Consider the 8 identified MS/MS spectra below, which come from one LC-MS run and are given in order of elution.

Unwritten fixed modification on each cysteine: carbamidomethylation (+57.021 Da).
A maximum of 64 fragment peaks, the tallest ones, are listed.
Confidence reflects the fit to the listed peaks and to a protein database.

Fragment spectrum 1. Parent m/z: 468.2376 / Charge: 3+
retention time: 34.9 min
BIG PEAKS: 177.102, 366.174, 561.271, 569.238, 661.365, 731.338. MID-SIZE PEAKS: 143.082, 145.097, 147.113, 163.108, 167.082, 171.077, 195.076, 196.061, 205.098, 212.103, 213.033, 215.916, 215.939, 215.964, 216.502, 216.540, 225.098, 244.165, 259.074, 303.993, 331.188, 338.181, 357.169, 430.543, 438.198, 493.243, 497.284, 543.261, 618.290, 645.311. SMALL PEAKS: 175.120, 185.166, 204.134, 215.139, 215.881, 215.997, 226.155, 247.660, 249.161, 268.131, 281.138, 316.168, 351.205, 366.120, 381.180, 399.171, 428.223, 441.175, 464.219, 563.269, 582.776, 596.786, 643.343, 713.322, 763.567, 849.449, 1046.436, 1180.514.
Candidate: IPNDNPEEHIPK
Assignment confidence: 90%
Bond coverage: 6 of 11 | Order not fixed by the main ion series: N3-N5, P6-E8, H9-I10
Peak labels: 147.113: y1, 226.155: y2-H2O, 244.165: y2, 247.660: y4++, 430.543: y11+++, 596.786: y10++, 645.311: y11++, 849.449: y7

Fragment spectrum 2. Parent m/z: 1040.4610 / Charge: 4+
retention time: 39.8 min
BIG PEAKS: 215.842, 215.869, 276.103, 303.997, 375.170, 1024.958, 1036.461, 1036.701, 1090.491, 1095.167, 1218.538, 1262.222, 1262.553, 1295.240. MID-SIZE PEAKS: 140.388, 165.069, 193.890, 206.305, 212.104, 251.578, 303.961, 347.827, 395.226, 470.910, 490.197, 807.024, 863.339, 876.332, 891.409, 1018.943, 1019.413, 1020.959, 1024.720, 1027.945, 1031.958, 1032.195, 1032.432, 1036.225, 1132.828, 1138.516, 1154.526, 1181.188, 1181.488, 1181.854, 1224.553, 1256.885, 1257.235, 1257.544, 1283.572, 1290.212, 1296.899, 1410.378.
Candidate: M[+15.9949]QVDQEEPHVEEQQQQTPAENRVESEEMETSQAGSK
Assignment confidence: 90%
Bond coverage: 10 of 35 | Order not fixed by the main ion series: M1-Q2, P8-Q14, T17-E20, N21-A33, G34-K36
Peak labels: 212.104: b2-CH4SO, 276.103: b2, 375.170: b3, 490.197: b4, 876.332: b7, 891.409: y16++, 1031.958: b17-H2O++, 1032.432: b17-NH3++, 1090.491: y20++, 1095.167: y29+++, 1154.526: y21++, 1181.188: y31+++, 1218.538: y22++, 1262.222: y33+++, 1262.553: y33+++ iso1, 1290.212: b33+++, 1295.240: y34+++

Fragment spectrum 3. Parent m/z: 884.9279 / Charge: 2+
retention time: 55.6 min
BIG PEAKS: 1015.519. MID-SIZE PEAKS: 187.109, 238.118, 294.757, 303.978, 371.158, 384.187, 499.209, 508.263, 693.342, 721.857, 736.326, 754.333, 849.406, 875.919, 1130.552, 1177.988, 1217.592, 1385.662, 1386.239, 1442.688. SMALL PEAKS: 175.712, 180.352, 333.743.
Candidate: APSAGPASDPPVSEFSPR
Assignment confidence: 90%
Bond coverage: 6 of 17 | Order not fixed by the main ion series: P2-A4, P6-A7, P10-R18
Peak labels: 187.109: internal-VS, 238.118: b3-H2O, 371.158: internal-PASD, 384.187: b5, 508.263: y9++, 693.342: y13++, 721.857: y14++, 736.326: b9-H2O, 754.333: b9, 849.406: y17++, 875.919: precursor-H2O++, 1015.519: y9, 1130.552: y10, 1217.592: y11, 1385.662: y13, 1442.688: y14

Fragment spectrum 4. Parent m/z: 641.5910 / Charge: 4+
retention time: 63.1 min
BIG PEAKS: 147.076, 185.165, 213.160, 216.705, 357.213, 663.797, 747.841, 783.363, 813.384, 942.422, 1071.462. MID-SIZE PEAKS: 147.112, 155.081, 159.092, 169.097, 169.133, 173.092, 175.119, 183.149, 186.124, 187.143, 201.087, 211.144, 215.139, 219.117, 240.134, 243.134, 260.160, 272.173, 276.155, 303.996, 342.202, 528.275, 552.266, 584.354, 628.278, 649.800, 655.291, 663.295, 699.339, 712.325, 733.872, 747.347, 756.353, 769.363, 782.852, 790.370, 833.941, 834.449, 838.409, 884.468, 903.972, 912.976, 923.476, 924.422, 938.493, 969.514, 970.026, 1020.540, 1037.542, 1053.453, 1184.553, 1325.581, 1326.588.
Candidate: AEAGPVTLGTTVDTTHLESVSPRPK
Assignment confidence: 90%
Bond coverage: 8 of 24 | Order not fixed by the main ion series: A1-E2, A3-T7, T11-V12, D13-V20, S21-P24
Peak labels: 147.112: y1, 173.092: a2, 201.087: b2, 584.354: y5, 733.872: y13++, 833.941: y15++, 834.449: y15++ iso1, 884.468: y16++, 903.972: y17-H2O++, 912.976: y17++, 969.514: y18++

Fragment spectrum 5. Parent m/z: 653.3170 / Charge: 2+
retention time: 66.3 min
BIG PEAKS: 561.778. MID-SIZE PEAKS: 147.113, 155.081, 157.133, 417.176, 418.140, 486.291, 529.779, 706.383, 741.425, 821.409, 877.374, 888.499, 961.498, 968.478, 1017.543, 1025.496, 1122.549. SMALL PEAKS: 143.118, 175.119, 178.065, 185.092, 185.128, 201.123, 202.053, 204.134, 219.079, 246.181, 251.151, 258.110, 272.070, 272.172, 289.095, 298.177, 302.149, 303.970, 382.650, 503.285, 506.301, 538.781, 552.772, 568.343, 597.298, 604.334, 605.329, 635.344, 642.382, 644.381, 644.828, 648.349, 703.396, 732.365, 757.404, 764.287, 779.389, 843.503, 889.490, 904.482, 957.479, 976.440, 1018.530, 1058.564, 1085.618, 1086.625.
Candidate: CQEFPAVDALR
Assignment confidence: 90%
Bond coverage: 5 of 10 | Order not fixed by the main ion series: C1-Q2, A6-L10
Peak labels: 175.119: y1, 272.070: b2-NH3, 289.095: b2, 418.140: b3, 644.381: y6, 741.425: y7, 888.499: y8, 1017.543: y9

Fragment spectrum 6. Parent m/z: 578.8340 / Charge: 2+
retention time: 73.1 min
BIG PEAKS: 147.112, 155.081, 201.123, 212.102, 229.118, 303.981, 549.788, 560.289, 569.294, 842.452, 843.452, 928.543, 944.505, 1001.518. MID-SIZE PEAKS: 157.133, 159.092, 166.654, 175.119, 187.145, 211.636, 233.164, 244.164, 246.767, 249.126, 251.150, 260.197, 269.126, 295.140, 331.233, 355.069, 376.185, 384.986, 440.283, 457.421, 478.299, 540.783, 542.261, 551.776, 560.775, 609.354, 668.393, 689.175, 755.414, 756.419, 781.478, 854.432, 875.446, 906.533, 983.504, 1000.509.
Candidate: VEFLVEPVPK
Assignment confidence: 99%
Bond coverage: 6 of 9 | Order not fixed by the main ion series: V1-E2, V5-E6, P7-V8
Peak labels: 147.112: y1, 201.123: a2, 229.118: b2, 244.164: y2, 376.185: b3, 440.283: y4, 668.393: y6, 781.478: y7, 928.543: y8

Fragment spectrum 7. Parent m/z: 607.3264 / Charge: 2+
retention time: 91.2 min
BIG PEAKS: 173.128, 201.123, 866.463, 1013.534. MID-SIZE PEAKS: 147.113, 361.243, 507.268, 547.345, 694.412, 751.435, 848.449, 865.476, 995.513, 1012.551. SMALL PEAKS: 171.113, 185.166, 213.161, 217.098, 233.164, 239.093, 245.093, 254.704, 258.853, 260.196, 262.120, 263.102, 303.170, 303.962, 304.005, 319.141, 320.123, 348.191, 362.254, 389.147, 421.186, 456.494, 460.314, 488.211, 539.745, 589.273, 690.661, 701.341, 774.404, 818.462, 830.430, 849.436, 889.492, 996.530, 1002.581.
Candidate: ISFKYEGEIK
Assignment confidence: 85%
Competing matches: something unlisted (prob. 15%)
Bond coverage: 4 of 9 | Order not fixed by the main ion series: I1-S2, K4-E8
Peak labels: 147.113: y1, 173.128: a2, 201.123: b2, 260.196: y2, 348.191: b3, 507.268: y8++, 848.449: y7-H2O, 849.436: y7-NH3, 866.463: y7, 995.513: y8-H2O, 1013.534: y8
Apparently also in the isolation window: SIFNGFSVTLK (2+, m/z 606.84): 361.243: y3, 460.314: y4, 547.345: y5, 694.412: y6, 751.435: y7, 865.476: y8, 1012.551: y9

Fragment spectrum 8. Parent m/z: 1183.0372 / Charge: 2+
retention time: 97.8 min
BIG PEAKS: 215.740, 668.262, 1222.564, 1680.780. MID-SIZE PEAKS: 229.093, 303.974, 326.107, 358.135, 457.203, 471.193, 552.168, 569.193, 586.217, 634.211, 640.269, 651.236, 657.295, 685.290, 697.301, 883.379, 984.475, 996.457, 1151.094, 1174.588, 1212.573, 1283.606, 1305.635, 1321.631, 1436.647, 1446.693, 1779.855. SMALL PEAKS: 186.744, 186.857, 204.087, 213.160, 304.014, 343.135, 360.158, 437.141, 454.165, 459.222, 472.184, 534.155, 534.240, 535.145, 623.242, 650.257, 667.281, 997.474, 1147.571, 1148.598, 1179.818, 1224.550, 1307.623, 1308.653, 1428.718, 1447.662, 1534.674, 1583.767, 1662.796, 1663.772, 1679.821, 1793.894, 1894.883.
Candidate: NNNQDVPFDVPELWYEEEK
Assignment confidence: 99%
Bond coverage: 12 of 18 | Order not fixed by the main ion series: P7-F8, P11-E12, E16-K19
Peak labels: 229.093: b2, 326.107: b3-NH3, 343.135: b3, 358.135: internal-NQD, 454.165: b4-NH3, 457.203: internal-NQDV, 459.222: internal-DVPF, 471.193: b4, 534.240: y4, 569.193: b5-NH3, 586.217: b5, 657.295: a6, 667.281: b6-H2O, 668.262: b6-NH3, 685.290: b6, 697.301: y5, 883.379: y6, 996.457: y7, 1222.564: y9, 1321.631: y10, 1436.647: y11, 1662.796: y13-H2O, 1663.772: y13-NH3, 1680.780: y13, 1779.855: y14, 1894.883: y15

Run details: organism=Bos taurus. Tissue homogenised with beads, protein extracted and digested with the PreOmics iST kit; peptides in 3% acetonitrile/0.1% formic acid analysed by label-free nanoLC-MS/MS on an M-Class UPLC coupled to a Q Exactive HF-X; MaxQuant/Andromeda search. The proteins were cleaved with trypsin. Fragment ions were generated by HCD.